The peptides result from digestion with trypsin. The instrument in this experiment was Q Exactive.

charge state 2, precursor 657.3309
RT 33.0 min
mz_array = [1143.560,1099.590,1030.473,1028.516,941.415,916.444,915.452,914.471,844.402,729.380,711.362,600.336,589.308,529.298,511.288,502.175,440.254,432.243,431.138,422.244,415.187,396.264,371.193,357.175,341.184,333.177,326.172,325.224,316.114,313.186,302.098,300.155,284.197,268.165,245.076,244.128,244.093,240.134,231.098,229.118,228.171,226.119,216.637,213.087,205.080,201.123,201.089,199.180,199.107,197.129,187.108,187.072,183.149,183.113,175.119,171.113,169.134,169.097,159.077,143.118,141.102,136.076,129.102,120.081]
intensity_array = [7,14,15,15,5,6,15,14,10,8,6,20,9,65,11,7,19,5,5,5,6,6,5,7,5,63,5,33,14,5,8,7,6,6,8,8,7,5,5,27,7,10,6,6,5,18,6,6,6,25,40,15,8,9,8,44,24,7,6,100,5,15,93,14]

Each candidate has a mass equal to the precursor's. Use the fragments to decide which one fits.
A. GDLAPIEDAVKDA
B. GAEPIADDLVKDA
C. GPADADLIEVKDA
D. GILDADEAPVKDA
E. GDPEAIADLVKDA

D fits best. How many b and y ions does each candidate match? 5 for A, 3 for B, 4 for C, 12 for D and 3 for E.

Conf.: 0.99
Labelled peaks:
ion	m/z
y_2	205.080
y_3	333.177
y_4	432.243
y_5	529.298
y_6	600.336
y_7	729.380
y_8	844.402
y_9	915.452
y_10	1030.473
y_11	1143.560
b_2	171.113
b_3	284.197
y_2-H2O	187.072
y_5-H2O	511.288
y_7-H2O	711.362
a_2	143.118
int AP-CO	141.102
int AP	169.097
int PV-CO	169.134
int PV	197.129
int EA	201.089
int LD-CO	201.123
int VK	228.171
int LD	229.118
int KD	244.128
int DE	245.076
int APV	268.165
int LDA	300.155
int DAD	302.098
int ADE	316.114
int PVK	325.224
int APVK	396.264
int DADE	431.138
int PVKD	440.254